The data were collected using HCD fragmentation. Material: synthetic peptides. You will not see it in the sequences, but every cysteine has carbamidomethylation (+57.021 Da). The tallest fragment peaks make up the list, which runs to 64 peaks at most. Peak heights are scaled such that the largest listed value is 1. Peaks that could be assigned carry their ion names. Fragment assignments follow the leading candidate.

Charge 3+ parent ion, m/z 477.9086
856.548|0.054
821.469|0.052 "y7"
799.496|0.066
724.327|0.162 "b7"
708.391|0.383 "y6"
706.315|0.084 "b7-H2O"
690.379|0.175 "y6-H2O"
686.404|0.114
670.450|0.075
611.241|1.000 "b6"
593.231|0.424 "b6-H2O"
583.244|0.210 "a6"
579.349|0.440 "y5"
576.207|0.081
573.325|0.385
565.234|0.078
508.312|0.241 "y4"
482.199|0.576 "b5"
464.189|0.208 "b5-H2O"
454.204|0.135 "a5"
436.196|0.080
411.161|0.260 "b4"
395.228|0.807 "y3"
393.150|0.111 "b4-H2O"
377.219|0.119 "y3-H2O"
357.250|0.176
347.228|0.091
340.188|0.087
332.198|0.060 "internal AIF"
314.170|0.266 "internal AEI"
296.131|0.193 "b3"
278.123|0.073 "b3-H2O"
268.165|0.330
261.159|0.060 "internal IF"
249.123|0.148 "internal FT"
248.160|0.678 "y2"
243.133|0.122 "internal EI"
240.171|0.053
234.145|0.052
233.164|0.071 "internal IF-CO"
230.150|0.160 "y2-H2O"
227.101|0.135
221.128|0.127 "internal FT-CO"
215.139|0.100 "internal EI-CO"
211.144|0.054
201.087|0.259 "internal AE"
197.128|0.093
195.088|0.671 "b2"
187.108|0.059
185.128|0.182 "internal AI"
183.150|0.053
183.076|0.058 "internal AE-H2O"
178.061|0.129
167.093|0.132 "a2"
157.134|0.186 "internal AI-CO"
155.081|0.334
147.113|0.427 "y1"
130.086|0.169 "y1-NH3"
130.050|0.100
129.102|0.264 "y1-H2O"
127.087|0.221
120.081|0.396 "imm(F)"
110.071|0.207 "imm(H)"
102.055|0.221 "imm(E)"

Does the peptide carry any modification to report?
No modifications to list.

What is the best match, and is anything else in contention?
{"GHTDAEIEAIFTK": "high"}

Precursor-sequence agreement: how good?
m/z calculated: 477.9087. Resulting error: -0.1 ppm.

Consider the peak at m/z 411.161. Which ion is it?
mz=411.161; ion=b4; description=the first 4 residues (GHTD), charge 1+

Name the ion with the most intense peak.
The peak at m/z 611.241 comes from b6, that is, the first 6 residues (GHTDAE), charge 1+.

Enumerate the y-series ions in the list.
y1, y2, y3, y4, y5, y6 and y7.